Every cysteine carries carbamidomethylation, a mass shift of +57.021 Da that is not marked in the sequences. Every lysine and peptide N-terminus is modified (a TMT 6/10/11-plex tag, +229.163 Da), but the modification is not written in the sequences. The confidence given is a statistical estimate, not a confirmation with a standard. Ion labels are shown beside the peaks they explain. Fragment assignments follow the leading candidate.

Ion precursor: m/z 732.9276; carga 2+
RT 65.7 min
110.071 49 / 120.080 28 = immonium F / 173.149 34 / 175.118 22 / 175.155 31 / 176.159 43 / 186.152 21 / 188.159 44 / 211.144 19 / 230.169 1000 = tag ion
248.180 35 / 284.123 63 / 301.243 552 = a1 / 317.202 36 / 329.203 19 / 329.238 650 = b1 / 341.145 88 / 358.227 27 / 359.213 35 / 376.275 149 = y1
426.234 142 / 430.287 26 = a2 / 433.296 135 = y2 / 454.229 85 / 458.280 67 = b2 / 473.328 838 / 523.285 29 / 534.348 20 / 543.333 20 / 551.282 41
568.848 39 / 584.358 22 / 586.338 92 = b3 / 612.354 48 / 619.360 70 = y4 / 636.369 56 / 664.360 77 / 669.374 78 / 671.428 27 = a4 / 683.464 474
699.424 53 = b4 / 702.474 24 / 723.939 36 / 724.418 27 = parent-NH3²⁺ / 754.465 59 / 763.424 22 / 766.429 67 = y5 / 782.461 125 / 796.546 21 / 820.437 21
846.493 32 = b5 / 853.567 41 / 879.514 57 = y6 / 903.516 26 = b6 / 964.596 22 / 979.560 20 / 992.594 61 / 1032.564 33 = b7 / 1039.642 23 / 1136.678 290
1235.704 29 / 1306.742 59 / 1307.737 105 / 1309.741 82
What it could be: {"VEQLFGEGK": 0.99}
PTMs: only the fixed ones
Calculated monoisotopic mass: 1463.8390 Da
Share of listed intensity explained: 46%
Cleavages seen: 8 of 8
Precursor neutral mass: 1463.841 Da
Residues the ladder does not order: none
Apparently also in the isolation window: VPGEGLPLPK [z=2] - 473.328 y2 | 612.354 b4 | 669.374 b5 | 683.464 y4 | 782.461 b6 | 796.546 y5 | 853.567 y6 | 992.594 b8

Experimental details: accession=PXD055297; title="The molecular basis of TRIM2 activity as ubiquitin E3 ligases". Organisms in this study: Homo sapiens and Mus musculus. Conditions of this sample: method: TMT isobaric labelling, high pH reversed-phase fractionation, nanoLC-MS/MS DDA; fraction: fraction 3. The digest was prepared with trypsin. Fragmentation was done with HCD.